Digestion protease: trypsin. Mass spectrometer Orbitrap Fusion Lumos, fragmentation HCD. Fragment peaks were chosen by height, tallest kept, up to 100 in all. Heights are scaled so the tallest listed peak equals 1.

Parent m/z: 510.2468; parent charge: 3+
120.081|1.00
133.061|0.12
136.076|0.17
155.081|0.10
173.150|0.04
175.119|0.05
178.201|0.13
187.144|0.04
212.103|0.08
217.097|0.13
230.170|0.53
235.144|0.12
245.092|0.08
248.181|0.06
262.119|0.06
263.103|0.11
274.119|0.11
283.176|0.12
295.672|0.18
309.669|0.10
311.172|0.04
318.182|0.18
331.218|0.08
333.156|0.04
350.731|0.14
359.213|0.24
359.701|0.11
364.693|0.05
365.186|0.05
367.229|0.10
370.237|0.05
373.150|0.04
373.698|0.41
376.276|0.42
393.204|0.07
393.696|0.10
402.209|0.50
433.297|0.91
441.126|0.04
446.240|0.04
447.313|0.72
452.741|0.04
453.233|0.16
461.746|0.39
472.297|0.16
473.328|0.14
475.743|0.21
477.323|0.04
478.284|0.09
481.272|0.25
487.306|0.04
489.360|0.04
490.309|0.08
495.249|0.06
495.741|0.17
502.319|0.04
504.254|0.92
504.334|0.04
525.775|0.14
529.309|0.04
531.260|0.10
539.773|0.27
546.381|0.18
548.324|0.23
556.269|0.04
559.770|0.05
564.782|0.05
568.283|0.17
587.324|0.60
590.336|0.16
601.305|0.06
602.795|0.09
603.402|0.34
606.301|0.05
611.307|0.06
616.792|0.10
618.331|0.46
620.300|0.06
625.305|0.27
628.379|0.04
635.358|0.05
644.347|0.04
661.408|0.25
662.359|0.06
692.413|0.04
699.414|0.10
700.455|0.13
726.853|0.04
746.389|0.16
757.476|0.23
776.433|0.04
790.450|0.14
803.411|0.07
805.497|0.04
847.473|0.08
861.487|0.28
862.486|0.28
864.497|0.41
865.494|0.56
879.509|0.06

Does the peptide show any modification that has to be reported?
Yes, this peptide has a TMT 6/10/11-plex tag on the N-terminus.

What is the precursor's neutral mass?
By the relation M = (m/z − 1.00728) × 3, M is 1527.719 Da.

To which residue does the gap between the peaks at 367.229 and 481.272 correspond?
The difference is 114.043, which corresponds to asparagine (N), residue mass 114.043.

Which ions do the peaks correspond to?
y1 +N = 133.061, b1 +[TMT6plex]-H = 367.229, b2 +N = 481.272, b3 +H = 618.331, b3^2 = 309.669, b4 +Q = 746.389, b4^2 = 373.698, b5 +G = 803.411, b5^2 = 402.209, b6^2 +F = 475.743, b7^2 +G = 504.254, b8^2 +A = 539.773, b9^2 +G = 568.283, b10^2 +N = 625.305, y2-H2O = 262.119, y2-NH3 = 263.103, b3-NH3 = 601.305, b4-H2O^2 = 364.693, b4-NH3^2 = 365.186, b5-H2O^2 = 393.204, b5-NH3^2 = 393.696, b7-H2O^2 = 495.249, b7-NH3^2 = 495.741, b8-NH3^2 = 531.260, b9-NH3^2 = 559.770, b10-NH3^2 = 616.792, a3 = 590.336, internal-QGF = 333.156, imm F = 120.081, cleaved tag = 230.170

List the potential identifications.
  [TMT6plex]-HNHQGFGAGNFN - 0.99

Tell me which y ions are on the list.
y1.